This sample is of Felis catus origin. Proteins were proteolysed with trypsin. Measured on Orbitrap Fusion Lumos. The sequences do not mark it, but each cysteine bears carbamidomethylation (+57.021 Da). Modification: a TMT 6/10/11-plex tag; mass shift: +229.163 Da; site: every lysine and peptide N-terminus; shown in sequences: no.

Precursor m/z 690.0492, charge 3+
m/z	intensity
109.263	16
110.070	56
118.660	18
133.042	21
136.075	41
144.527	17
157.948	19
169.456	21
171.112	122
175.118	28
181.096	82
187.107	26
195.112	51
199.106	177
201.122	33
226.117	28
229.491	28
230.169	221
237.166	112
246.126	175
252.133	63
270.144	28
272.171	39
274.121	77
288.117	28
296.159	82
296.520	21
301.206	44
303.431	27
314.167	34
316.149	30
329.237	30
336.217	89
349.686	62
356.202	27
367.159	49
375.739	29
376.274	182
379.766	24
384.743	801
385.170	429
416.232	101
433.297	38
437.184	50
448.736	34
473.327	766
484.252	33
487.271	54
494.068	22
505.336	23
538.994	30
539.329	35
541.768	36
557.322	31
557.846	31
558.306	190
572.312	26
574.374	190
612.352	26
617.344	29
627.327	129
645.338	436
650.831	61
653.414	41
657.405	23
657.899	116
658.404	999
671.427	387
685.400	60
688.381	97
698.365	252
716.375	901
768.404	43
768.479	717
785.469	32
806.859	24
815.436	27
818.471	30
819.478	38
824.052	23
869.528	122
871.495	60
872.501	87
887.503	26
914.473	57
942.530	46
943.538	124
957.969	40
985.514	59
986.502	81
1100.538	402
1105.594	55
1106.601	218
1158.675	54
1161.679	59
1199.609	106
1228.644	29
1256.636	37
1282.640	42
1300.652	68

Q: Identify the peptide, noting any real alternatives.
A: ADAASAPTADVTPPTPK (0.99)

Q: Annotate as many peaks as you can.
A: 171.112 (int PT-CO) | 181.096 (int PT-H2O) | 195.112 (int PP) | 199.106 (int PT) | 201.122 (int VT) | 230.169 (tag ion) | 237.166 (y2++) | 252.133 (int APT-H2O) | 270.144 (int APT) | 288.117 (int TAD) | 296.159 (int TPP) | 301.206 (b1) | 316.149 (int DVT) | 336.217 (y4++) | 375.739 (y5-H2O++) | 376.274 (y1) | 384.743 (y5++) | 385.170 (int PTAD) | 416.232 (b2) | 473.327 (y2) | 487.271 (b3) | 558.306 (b4) | 574.374 (y3) | 617.344 (a5) | 627.327 (b5-H2O) | 645.338 (b5) | 653.414 (y4-H2O) | 671.427 (y4) | 688.381 (a6) | 698.365 (b6-H2O) | 716.375 (b6) | 768.479 (y5) | 869.528 (y6) | 914.473 (b8) | 985.514 (b9) | 1100.538 (b10) | 1199.609 (b11) | 1282.640 (b12-H2O) | 1300.652 (b12)

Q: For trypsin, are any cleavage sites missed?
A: No, none.

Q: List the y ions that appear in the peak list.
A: y1, y2, y3, y4, y5 and y6.